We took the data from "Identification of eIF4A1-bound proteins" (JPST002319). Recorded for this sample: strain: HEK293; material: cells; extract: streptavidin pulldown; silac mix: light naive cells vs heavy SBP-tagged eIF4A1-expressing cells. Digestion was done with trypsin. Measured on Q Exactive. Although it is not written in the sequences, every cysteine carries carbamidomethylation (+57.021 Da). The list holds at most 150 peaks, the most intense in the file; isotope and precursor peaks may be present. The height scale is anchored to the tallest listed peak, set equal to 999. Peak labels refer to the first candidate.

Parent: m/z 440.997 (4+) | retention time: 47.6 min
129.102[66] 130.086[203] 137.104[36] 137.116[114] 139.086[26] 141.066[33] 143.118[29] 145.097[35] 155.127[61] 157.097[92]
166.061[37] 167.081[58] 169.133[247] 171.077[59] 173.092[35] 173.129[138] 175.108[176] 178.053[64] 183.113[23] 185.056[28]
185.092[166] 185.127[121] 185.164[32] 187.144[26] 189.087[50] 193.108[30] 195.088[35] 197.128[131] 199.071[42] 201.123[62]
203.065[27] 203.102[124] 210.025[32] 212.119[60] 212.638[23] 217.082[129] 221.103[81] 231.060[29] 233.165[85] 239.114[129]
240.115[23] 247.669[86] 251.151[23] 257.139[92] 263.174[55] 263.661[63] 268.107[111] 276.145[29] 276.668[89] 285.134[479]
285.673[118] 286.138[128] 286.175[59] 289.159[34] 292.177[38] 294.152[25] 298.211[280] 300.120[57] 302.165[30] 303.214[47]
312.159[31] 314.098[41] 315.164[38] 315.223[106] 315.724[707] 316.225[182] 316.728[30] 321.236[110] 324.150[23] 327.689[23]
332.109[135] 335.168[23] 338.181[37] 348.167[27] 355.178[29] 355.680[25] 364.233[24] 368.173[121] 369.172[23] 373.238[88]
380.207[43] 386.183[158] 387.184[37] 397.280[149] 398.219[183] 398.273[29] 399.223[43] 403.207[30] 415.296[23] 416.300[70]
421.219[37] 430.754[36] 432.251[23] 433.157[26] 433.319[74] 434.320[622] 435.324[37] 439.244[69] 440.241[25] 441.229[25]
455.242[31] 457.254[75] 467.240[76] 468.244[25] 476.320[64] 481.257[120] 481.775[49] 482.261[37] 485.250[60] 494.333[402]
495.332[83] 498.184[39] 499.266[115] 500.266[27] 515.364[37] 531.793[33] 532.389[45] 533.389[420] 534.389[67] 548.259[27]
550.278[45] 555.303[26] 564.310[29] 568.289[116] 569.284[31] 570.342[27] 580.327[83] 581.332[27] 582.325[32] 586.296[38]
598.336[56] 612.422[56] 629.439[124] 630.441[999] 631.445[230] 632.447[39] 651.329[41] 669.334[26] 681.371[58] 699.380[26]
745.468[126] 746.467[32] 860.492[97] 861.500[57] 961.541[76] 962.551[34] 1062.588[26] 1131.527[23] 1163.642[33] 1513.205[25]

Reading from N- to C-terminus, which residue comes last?
The residue is lysine (K).

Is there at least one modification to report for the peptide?
Yes, the peptide has a heavy SILAC label on R14 and a heavy SILAC label on K15.

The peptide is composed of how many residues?
15 residues long.

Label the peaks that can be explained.
155.127 = y1 +K(+8), 321.236 = y2 +R(+10), 434.320 = y3 +I, 533.389 = y4 +V, 630.441 = y5 +P, 315.724 = y5^2, 745.468 = y6 +D, 373.238 = y6^2, 860.492 = y7 +D, 430.754 = y7^2, 961.541 = y8 +T, 1062.588 = y9 +T, 531.793 = y9^2, 1163.642 = y10 +T, 582.325 = y10^2, 398.219 = b3 +IFH, 499.266 = b4 +T, 598.336 = b5 +V, 699.380 = b6 +T, 1131.527 = b10, 137.116 = y1-H2O, 364.233 = y6-H2O^2, 380.207 = b3-H2O, 481.257 = b4-H2O, 580.327 = b5-H2O, 681.371 = b6-H2O, 233.165 = a2, 570.342 = a5, 314.098 = int. TDD-H2O, 332.109 = int. TDD, 338.181 = int. HTV, 368.173 = int. FHT-H2O, 386.183 = int. FHT, 433.157 = int. TTDD, 476.320 = int. PVIR(+10), 485.250 = int. FHTV, 316.225 = y5^2+i, 316.728 = y5^2+2i, 387.184 = int. FHT+i, 399.223 = b3+i, 435.324 = y3+i, 482.261 = b4-H2O+i, 500.266 = b4+i, 534.389 = y4+i, 581.332 = b5-H2O+i, 631.445 = y5+i, 632.447 = y5+2i, 746.467 = y6+i, 861.500 = y7+i, 962.551 = y8+i

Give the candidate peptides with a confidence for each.
1) IFHTVTTTDDPVIR(+10)K(+8)	secure

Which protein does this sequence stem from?
Eukaryotic translation initiation factor 3 subunit D (EIF3D, O15371), residues 223 to 237.

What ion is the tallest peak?
m/z: 630.441 | Ion: y5 | Description: the last 5 residues (PVIRK), charge 1+